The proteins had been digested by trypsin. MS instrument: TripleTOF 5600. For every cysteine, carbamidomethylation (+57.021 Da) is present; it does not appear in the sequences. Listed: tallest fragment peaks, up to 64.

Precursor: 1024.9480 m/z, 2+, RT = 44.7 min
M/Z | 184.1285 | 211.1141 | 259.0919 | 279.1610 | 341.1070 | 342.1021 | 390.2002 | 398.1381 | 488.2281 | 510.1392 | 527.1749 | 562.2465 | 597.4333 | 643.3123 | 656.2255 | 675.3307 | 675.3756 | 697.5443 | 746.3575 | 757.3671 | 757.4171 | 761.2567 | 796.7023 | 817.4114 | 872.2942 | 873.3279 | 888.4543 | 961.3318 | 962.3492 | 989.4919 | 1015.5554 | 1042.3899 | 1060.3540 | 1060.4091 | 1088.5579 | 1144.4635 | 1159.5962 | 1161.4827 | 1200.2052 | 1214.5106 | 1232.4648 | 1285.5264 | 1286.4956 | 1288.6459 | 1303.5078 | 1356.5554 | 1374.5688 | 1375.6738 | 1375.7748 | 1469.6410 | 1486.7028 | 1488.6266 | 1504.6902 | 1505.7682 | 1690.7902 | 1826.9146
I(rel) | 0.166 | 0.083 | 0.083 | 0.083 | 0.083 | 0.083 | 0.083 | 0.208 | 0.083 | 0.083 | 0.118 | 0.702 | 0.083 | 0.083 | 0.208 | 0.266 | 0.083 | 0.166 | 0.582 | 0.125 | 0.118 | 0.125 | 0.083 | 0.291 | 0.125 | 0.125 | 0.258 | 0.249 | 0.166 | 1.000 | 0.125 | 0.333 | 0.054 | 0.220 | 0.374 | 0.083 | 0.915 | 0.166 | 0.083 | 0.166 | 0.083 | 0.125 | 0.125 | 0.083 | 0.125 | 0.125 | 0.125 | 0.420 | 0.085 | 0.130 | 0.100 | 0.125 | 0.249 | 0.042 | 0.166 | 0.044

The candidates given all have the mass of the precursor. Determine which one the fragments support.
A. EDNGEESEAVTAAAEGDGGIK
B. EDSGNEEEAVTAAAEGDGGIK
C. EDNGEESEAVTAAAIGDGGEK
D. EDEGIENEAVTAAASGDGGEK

Choice C (EDNGEESEAVTAAAIGDGGEK).

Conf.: secure
Annotated peaks: 259.0919 is int EE | 341.1070 is b3-H2O | 390.2002 is y4 | 398.1381 is b4-H2O | 527.1749 is b5-H2O | 562.2465 is y6 | 656.2255 is b6-H2O | 675.3307 is y7 | 746.3575 is y8 | 761.2567 is b7 | 817.4114 is y9 | 872.2942 is b8-H2O | 888.4543 is y10 | 961.3318 is b9 | 989.4919 is y11 | 1042.3899 is b10-H2O | 1060.4091 is b10 | 1088.5579 is y12 | 1159.5962 is y13 | 1285.5264 is b13-H2O | 1286.4956 is b13-NH3 | 1288.6459 is y14 | 1303.5078 is b13 | 1356.5554 is b14-H2O | 1374.5688 is b14 | 1375.6738 is y15 | 1469.6410 is b15-H2O | 1486.7028 is y16-H2O | 1504.6902 is y16 | 1690.7902 is y18